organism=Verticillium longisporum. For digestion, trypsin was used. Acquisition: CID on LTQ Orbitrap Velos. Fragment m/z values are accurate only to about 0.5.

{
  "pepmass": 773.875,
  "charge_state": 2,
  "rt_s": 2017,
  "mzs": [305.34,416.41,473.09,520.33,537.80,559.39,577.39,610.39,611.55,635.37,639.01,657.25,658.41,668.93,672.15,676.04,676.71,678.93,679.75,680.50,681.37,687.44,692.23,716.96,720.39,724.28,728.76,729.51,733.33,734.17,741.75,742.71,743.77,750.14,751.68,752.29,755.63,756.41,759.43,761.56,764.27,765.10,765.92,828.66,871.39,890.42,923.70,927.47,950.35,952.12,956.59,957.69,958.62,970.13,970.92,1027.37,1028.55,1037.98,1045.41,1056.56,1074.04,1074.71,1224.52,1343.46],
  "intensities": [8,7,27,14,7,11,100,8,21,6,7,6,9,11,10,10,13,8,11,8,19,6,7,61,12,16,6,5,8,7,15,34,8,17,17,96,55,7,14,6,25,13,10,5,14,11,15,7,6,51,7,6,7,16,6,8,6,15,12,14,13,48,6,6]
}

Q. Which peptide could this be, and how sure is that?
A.
1) (pyro)-QVDM(ox)PSITVGSQTGK, 99%

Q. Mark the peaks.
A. y3 305.34, y5 520.33, y6 577.39, y9 890.42, y11 1074.71, y11++ 537.80, y12++ 611.55, y13++ 668.93, b4 473.09, b6 657.25, b8 871.39, b10 1027.37, y4-NH3 416.41, y6-H2O 559.39, y7-H2O 658.41, y8-H2O 759.43, y11-H2O 1056.56, b7-H2O 752.29, b12-H2O 1224.52, b10 iso1 1028.55

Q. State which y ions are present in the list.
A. y3, y5, y6, y9, y11, y12 and y13.

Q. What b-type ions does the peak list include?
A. b4, b6, b8 and b10.

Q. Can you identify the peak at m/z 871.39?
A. You are looking at b8 at m/z 871.39, which corresponds to the first 8 residues (QVDMPSIT), charge 1+.

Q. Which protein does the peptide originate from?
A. NodB homology domain-containing protein (HYQ45_017939, A0A8I2Z4V3), residues 649 to 663.